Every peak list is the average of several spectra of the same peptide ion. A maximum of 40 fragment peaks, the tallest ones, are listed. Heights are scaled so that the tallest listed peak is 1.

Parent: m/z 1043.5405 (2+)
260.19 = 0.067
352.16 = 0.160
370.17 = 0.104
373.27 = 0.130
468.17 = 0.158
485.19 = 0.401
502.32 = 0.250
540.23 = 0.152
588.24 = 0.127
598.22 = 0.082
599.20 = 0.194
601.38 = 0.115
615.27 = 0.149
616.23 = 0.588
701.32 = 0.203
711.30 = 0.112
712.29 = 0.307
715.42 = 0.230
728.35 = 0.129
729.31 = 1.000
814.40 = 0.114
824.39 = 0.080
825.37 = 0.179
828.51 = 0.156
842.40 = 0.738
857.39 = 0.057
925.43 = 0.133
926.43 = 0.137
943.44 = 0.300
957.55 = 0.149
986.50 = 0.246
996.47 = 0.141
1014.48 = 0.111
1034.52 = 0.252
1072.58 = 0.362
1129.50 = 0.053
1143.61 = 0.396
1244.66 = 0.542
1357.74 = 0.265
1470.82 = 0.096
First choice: NPSADMLLTADELNVELIK
Confidence: 0.99
Explained intensity: 96%
Bond coverage: 15 of 18
Source protein: Fructokinase-1 (FRK1, Q6XZ79)
Location: 112-130
Species: Zea mays
Stretches of unproven order: P2-A4, I18-K19
Annotated peaks:
m/z 729.31: b7
m/z 842.40: b8
m/z 616.23: b6
m/z 1244.66: y11
m/z 485.19: b5
m/z 1143.61: y10
m/z 1072.58: y9
m/z 712.29: b7-NH3
m/z 943.44: b9
m/z 1357.74: y12
m/z 1034.52: precursor-H2O²⁺
m/z 502.32: y4
m/z 986.50: y18²⁺
m/z 715.42: y6
m/z 701.32: a7
m/z 599.20: b6-NH3
m/z 825.37: b8-NH3
m/z 352.16: b4-H2O
m/z 468.17: b5-NH3
m/z 828.51: y7
m/z 957.55: y8
m/z 615.27: PSADML internal
m/z 996.47: b10-H2O
m/z 926.43: b9-H2O+i
m/z 925.43: b9-H2O
m/z 373.27: y3
m/z 588.24: a6
m/z 601.38: y5
m/z 814.40: a8
m/z 711.30: b7-H2O
m/z 1014.48: b10
m/z 370.17: b4
m/z 1470.82: y13
m/z 598.22: b6-H2O
m/z 824.39: b8-H2O
m/z 260.19: y2
m/z 1129.50: b11

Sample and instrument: The sample was prepared from Zea mays. Spectra were acquired by CID fragmentation.